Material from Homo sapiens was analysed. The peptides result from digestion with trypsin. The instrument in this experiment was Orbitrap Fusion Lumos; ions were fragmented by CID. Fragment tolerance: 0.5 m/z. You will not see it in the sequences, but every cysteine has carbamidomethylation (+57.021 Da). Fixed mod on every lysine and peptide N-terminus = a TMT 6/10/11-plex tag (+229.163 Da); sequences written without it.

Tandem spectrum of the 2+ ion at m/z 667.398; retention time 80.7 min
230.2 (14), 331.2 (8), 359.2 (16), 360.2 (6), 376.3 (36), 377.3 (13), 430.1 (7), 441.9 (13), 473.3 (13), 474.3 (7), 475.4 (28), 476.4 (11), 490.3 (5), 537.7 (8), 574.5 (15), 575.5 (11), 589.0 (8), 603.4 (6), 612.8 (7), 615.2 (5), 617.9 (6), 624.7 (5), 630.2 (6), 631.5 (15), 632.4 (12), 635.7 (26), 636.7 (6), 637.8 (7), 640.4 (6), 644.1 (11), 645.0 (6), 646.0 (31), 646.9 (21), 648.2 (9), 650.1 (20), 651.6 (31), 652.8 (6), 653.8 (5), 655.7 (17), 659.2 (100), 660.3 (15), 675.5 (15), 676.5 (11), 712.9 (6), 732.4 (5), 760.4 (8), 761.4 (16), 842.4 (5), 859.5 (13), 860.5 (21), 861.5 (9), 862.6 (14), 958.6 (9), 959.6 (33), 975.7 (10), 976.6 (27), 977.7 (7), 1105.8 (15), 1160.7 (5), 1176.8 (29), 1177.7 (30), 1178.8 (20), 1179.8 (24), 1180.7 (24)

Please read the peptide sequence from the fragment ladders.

The 2+ precursor at m/z 667.398 corresponds to a neutral mass of 1332.781 Da.

y ions: C-terminus first, starting mass water plus a proton (19.018):
y1 376.3: +357.3 = K(+229.16)
y2 475.4: +99.1 = V
y3 574.5: +99.1 = V
y4 675.5: +101.0 = T
y5 861.5: +186.0 = W
y6 975.7: +114.2 = N
From the end of the y ladder to the whole peptide (MH+): 358.1 = E with the terminal +229.16

The b series is read from the N-terminus and starts from a proton (1.007):
b1 359.2: +358.2 = E with the terminal +229.16
b2 473.3: +114.1 = N
b4 760.4: +287.1 = maybe M + R, or T + W; order not shown
b5 859.5: +99.1 = V
b6 958.6: +99.1 = V
Between the last b ion and the whole peptide (MH+ - H2O): 357.2 = K(+229.16)

Assigned peptide ENWTVVK, theoretical mass 1332.781 Da.

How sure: confident
Interpreted peaks:
- y1+, 376.3
- y2+, 475.4
- b1+, 359.2
- y3+, 574.5
- y4+, 675.5
- b5+, 859.5
- b2+, 473.3
- y1+ isotope, 377.3
- y2+ isotope, 476.4
- y6+, 975.7
- y5+, 861.5
- b6+, 958.6
- b4+, 760.4
- a1+, 331.2
- b5-NH3+, 842.4
- a4+, 732.4